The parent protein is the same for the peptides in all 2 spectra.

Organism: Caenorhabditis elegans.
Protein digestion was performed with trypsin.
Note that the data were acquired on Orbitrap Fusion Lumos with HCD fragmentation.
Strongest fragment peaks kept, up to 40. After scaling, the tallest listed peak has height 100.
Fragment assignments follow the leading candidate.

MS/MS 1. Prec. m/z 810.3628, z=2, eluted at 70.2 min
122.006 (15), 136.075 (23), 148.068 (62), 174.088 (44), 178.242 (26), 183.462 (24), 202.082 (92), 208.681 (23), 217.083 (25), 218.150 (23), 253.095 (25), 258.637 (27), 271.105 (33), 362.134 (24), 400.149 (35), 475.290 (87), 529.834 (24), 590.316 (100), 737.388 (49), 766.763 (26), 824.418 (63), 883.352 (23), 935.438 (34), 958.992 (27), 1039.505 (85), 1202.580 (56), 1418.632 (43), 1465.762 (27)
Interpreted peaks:
  218.150 y2
  475.290 y5
  590.316 y6
  737.388 y7
  824.418 y8
  1039.505 y10
  1202.580 y11
  1418.632 y13
  202.082 b2
  883.352 b8
  935.438 y9-NH3
  271.105 b3-H2O
  400.149 b4-H2O
  174.088 a2
  217.083 int(SE)
  136.075 imm(Y)
Likeliest peptide: NSSEYSQSFN(deam)GSIAK - almost certain

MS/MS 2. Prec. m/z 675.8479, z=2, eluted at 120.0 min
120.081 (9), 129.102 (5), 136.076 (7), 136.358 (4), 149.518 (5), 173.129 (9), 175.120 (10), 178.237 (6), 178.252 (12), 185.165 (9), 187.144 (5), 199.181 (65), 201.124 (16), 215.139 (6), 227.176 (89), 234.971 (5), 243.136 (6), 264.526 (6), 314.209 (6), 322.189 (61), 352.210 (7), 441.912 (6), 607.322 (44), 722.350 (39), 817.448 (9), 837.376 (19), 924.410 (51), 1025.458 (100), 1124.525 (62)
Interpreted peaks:
  175.120 y1
  322.189 y2
  607.322 y5
  722.350 y6
  837.376 y7
  924.410 y8
  1025.458 y9
  1124.525 y10
  227.176 b2
  199.181 a2
  173.129 int(VT-CO)
  201.124 int(VT)
  314.209 int(LVT)
  120.081 imm(F)
Likeliest peptide: LLVTSDN(deam)GLDFR - almost certain

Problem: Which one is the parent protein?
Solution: Twitchin (unc-22, Q23551).